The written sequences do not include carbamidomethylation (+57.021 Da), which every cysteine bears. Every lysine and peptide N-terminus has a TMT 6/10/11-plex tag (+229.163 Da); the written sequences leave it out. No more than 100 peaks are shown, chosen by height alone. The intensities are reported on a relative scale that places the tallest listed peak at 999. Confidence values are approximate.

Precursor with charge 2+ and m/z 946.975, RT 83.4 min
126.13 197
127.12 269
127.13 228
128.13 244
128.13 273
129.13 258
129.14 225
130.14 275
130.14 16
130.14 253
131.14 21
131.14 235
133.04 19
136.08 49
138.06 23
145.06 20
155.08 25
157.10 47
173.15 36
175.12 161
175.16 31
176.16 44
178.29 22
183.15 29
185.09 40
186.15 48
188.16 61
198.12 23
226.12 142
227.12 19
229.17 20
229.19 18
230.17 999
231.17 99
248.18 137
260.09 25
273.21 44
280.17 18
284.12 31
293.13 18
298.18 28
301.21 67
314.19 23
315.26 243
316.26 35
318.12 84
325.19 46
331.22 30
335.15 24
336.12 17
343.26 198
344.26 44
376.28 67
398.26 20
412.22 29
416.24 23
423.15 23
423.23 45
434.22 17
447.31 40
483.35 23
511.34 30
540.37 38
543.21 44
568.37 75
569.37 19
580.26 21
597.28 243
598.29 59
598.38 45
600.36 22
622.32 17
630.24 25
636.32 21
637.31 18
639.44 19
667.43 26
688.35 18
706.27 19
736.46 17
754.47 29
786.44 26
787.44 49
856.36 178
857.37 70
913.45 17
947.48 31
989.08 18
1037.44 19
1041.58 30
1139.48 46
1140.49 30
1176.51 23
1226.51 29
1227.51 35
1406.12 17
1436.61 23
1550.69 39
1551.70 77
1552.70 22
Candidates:
  LPQVSPADSGDYVCR (confident)
Monoisotopic mass: 1891.9301 Da | Share of listed intensity explained: 76% | Bond coverage: 9 of 14 | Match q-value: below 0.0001 | Protein match: Basement membrane-specific heparan sulfate proteoglycan core protein (Hspg2, E9PZ16)
Peak labels: 126.13 [reporter ion] | 127.12 [reporter ion] | 127.13 [reporter ion] | 128.13 [reporter ion] | 128.13 [reporter ion] | 129.13 [reporter ion] | 129.14 [reporter ion] | 130.14 [reporter ion] | 130.14 [reporter ion] | 130.14 [reporter ion] | 131.14 [reporter ion] | 131.14 [reporter ion] | 133.04 [immonium C(cam)] | 136.08 [immonium Y] | 175.12 [y1] | 230.17 [whole tag] | 231.17 [whole tag iso1] | 260.09 [DSG internal] | 284.12 [PAD internal] | 315.26 [a1] | 316.26 [a1 iso1] | 318.12 [y2-NH3] | 325.19 [PQV internal] | 335.15 [y2] | 336.12 [GDY internal] | 343.26 [b1] | 344.26 [b1 iso1] | 412.22 [PQVS internal] | 423.15 [SGDY internal] | 434.22 [y3] | 540.37 [a3] | 543.21 [PADSGD internal] | 568.37 [b3] | 569.37 [b3 iso1] | 580.26 [y4-NH3] | 597.28 [y4] | 598.29 [y4 iso1] | 639.44 [a4] | 667.43 [b4] | 736.46 [b5-H2O] | 754.47 [b5] | 856.36 [y7] | 857.37 [y7 iso1] | 1139.48 [y10] | 1140.49 [y10 iso1] | 1226.51 [y11] | 1227.51 [y11 iso1] | 1436.61 [y13-NH3] | 1550.69 [y14]

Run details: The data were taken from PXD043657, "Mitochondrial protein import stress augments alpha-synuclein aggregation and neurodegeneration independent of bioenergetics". The analysed material came from Mus musculus. Sample conditions: material: spinal cord, Triton X-100 insoluble fraction; extract: 0.5% Triton X-100 insoluble fraction. Proteolytic enzyme: trypsin. Mass spectrometer used: Orbitrap Fusion Lumos.